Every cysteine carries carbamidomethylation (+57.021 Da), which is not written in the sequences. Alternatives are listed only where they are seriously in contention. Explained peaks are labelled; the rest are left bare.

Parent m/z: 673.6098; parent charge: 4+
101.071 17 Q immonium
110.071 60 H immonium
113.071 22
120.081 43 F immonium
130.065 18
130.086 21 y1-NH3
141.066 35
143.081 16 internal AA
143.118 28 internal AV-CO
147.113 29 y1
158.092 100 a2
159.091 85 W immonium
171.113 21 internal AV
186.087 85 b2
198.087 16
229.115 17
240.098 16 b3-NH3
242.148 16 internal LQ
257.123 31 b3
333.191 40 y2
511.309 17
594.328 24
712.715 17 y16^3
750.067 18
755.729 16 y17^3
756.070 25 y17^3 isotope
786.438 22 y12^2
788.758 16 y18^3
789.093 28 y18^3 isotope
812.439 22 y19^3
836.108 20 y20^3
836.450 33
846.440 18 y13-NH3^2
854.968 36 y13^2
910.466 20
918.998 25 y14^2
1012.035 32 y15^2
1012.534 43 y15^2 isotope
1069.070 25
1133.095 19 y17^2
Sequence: NAAAVELWQHFQRPLQDLQLWK (confident)
Chemical formula: C125H187N35O32
Calculated monoisotopic mass: 2690.4081 Da
Mass error: +0.7 ppm
Cleavages seen: 11 of 21
Taxon: Homo sapiens
Stretches of unproven order: N1-A2, F11-L20

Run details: This sample is of Homo sapiens origin. Subcellular fractionation (cytosol, nucleus, chromatin); SILAC light/medium/heavy mixed 1:1:1; methanol/chloroform precipitation; Lys-C/trypsin digestion; peptide fractionation into 12 fractions; EASY nLC-II C18 100 min gradient; Q Exactive top-10 HCD DDA. Sample conditions: material: cultured cells; method: SILAC triplex (light, medium, heavy), Q Exactive HCD DDA; mixed cell types: embryonic stem cells, embryonic stem cell-derived MSC, bone marrow-derived MSC; extract: chromatin-bound protein fraction; fraction: 7. Enzyme: trypsin. Fragmentation was carried out by HCD.